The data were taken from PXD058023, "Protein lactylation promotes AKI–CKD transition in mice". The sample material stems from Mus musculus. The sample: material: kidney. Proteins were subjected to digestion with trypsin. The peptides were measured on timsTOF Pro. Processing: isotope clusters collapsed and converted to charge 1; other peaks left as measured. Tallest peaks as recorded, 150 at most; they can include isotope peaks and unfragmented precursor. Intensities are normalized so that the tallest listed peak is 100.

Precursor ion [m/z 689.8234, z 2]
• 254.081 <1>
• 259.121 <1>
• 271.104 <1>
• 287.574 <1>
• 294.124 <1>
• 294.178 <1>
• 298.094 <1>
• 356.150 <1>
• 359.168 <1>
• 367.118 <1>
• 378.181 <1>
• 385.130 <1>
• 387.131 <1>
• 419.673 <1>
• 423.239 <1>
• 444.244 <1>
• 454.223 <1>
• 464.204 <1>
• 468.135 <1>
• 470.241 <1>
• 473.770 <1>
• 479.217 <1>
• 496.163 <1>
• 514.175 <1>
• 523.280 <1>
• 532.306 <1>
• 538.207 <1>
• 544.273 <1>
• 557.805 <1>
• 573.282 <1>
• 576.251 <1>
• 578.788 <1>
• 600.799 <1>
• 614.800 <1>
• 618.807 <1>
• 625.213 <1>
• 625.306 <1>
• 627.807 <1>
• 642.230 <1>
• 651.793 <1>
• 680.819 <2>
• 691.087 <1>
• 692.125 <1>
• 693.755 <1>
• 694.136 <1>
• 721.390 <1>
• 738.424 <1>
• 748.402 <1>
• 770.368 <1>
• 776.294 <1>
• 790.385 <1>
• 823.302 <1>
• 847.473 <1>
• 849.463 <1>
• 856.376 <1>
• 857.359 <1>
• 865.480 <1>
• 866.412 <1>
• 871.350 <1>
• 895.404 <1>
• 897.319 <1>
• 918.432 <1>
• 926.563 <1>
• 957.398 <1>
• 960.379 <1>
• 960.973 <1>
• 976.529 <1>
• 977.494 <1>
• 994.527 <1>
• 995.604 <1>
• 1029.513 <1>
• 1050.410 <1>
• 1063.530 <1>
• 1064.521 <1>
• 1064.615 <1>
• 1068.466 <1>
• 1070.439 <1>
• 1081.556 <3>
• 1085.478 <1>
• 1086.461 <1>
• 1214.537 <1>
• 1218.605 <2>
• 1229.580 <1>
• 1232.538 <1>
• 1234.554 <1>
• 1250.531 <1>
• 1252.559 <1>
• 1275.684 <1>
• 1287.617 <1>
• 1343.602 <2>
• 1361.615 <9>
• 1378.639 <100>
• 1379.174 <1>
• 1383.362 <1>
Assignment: C(cam)HSEQK(hib)TQFK [outside chance]
Neutral mass: 1377.632 Da
Identified fragments: 294.178: y2, 523.280: y4, 865.480: y6, 994.527: y7, 1081.556: y8, 1218.605: y9, 298.094: b2, 385.130: b3, 514.175: b4, 642.230: b5, 856.376: b6, 957.398: b7, 479.217: b7++, 1085.478: b8, 1232.538: b9, 847.473: y6-H2O, 976.529: y7-H2O, 977.494: y7-NH3, 1063.530: y8-H2O, 600.799: y9-H2O++, 367.118: b3-H2O, 496.163: b4-H2O, 625.213: b5-NH3, 419.673: b6-H2O++, 1214.537: b9-H2O, 680.819: prec-H2O++, 1378.639: prec